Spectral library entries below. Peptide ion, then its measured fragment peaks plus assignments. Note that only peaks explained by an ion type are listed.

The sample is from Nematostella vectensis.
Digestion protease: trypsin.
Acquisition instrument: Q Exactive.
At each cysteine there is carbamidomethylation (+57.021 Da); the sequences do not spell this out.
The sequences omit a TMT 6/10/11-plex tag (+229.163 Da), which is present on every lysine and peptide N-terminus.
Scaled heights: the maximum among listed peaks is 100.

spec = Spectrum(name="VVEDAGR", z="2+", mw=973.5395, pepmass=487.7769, mz_array=np.array([102.0549,112.0867,158.0918,175.1182,187.0705,201.1224,215.1129,229.1173,230.1692,232.1394,245.0758,286.1498,301.2422,303.1760,329.2371,344.1433,400.3105,401.1761,418.2026,428.3054,529.3524,547.2443,557.3473,646.3125,654.3638,672.3737,715.4142,743.4101]), intensity_array=np.array([4,12,30,45,2,21,13,3,43,3,2,7,18,100,25,3,2,3,10,13,3,4,13,15,2,69,2,9]), ann=["immonium E","immonium R-NH3","y_1-NH3+","y_1+","internal DA","internal VE-CO","y_2-NH3+","internal VE","intact tag","y_2+","internal ED","y_3-NH3+","a_1+","y_3+","b_1+","internal VED","a_2+","y_4-NH3+","y_4+","b_2+","a_3+","y_5+","b_3+","y_6+","b_4-H2O+","b_4+","a_5+","b_5+"])
Probability: 0.99

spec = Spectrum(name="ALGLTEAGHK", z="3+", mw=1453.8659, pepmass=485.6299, mz_array=np.array([102.0550,110.0712,167.0921,195.0868,213.0876,230.1693,231.0967,273.2109,301.2061,376.2744,414.2898,471.3113,513.3327,556.3998,570.3537,584.3945,641.3883,657.4477,667.4313,685.4415,752.4230,770.4317,786.4904,796.4729,814.4844,871.4797,885.5229,942.5414]), intensity_array=np.array([41,100,9,11,4,62,7,4,15,87,15,54,95,11,66,47,37,4,33,33,9,8,6,10,26,8,8,13]), ann=["immonium E","immonium H","internal GH-CO","internal GH","internal TE-H2O","intact tag","internal TE","a_1+","b_1+","y_1+","b_2+","b_3+","y_2+","a_4+","y_3+","b_4+","y_4+","a_5+","b_5-H2O+","b_5+","y_5-H2O+","y_5+","a_6+","b_6-H2O+","b_6+","y_6+","b_7+","b_8+"])
Probability: 0.99

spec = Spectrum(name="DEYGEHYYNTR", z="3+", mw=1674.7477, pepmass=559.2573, mz_array=np.array([102.0549,110.0712,112.0868,136.0752,158.0918,175.1183,187.0706,216.0971,230.1693,249.0968,259.1391,267.1075,273.1333,276.1659,278.1119,299.1376,301.1283,324.1286,327.1325,345.1960,373.1813,390.2083,441.1761,446.2430,474.2381,536.2428,609.3063,637.3001,666.3262,694.3219,699.3073,716.3332,795.3694,823.3639,853.3915,932.4271,942.4126,960.4221,1039.4590,1095.4952,1123.4856,1202.5183]), intensity_array=np.array([9,100,3,22,4,13,2,2,11,2,3,2,4,3,2,3,5,2,2,9,4,5,1,6,15,1,3,7,1,18,2,34,15,33,12,4,3,13,2,1,1,1]), ann=["immonium E","immonium H","immonium R-NH3","immonium Y","y_1-NH3+","y_1+","internal GE","internal NT","intact tag","internal EH-H2O","y_2-NH3+","internal EH","internal HY-CO","y_2+","internal YN","internal YY-CO","internal HY","internal GEH","internal YY","b_1+","y_3-NH3+","y_3+","internal YYN","a_2+","b_2+","y_4-NH3+","a_3+","b_3+","a_4+","b_4+","y_5-NH3+","y_5+","a_5+","b_5+","y_6+","a_6+","b_6-H2O+","b_6+","y_8+","a_7+","b_7+","y_9+"])
Probability: 0.99

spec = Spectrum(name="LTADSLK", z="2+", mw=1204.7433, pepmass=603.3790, mz_array=np.array([230.1692,315.2578,343.2526,376.2743,416.3065,444.3000,487.3432,489.3580,515.3375,558.3803,576.3892,594.3724,630.3634,691.4148,699.3821,717.3954,762.4529,802.4818,812.4668,830.4797,845.4894,863.4992]), intensity_array=np.array([100,20,29,33,3,12,2,7,8,2,42,9,41,11,2,12,11,4,2,7,2,29]), ann=["intact tag","a_1+","b_1+","y_1+","a_2+","b_2+","a_3+","y_2+","b_3+","y_3-H2O+","y_3+","parent-H2O++","b_4+","y_4+","b_5-H2O+","b_5+","y_5+","a_6+","b_6-H2O+","b_6+","y_6-H2O+","y_6+"])
Probability: 0.99

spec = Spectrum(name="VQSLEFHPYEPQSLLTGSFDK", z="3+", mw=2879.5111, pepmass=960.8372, mz_array=np.array([110.0702,120.0794,136.0740,226.1156,230.1673,233.1255,235.1158,257.1364,261.1199,285.1309,295.1361,301.2397,313.1462,329.2342,376.2709,390.1611,426.2292,457.2915,491.2961,544.3226,638.3624,657.4045,725.3931,758.4539,782.4146,786.4454,883.4588,905.5177,933.5126,933.9695,996.5436,1042.5739,1070.5696,1109.6257,1167.6204,1196.6589,1302.6885,1330.6814,1421.7645,1431.7290,1459.7233,1684.8286,1753.8507]), intensity_array=np.array([100,23,5,20,52,29,6,4,25,4,7,7,12,12,65,27,7,10,11,11,10,11,10,5,31,56,39,10,67,3,25,28,75,8,9,12,15,16,28,12,41,4,10]), ann=["immonium H","immonium F","immonium Y","internal PQ","intact tag","internal PY-CO","internal HP","internal FH-CO","internal PY","internal FH","internal PQS-H2O","a_1+","internal PQS","b_1+","y_1+","internal PYE","internal PQSL","b_2+","y_2+","b_3+","y_3+","b_4+","y_4+","a_5+","y_5+","b_5+","y_6+","a_6+","b_6+","b_14-H2O++","y_7+","a_7+","b_7+","y_8+","b_8+","y_9+","a_9+","b_9+","y_11+","a_10+","b_10+","b_12+","b_13-H2O+"])
Probability: 0.99

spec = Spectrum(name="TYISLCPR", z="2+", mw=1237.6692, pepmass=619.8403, mz_array=np.array([112.0868,133.0423,136.0752,175.1183,230.1692,255.1440,272.1707,303.2219,331.2164,415.1739,432.2014,466.2843,494.2793,545.2841,607.3629,610.8332,632.3148,676.3853,694.3946,745.3992,779.4835,789.4666,807.4785,908.4608,939.5143,967.5071]), intensity_array=np.array([12,35,7,27,100,48,21,13,25,12,5,6,28,5,20,14,16,12,48,13,7,11,25,27,13,18]), ann=["immonium R-NH3","immonium C(cam)","immonium Y","y_1+","intact tag","y_2-NH3+","y_2+","a_1+","b_1+","y_3-NH3+","y_3+","a_2+","b_2+","y_4+","b_3+","parent-H2O++","y_5+","b_4-H2O+","b_4+","y_6+","a_5+","b_5-H2O+","b_5+","y_7+","a_6+","b_6+"])
Probability: 0.99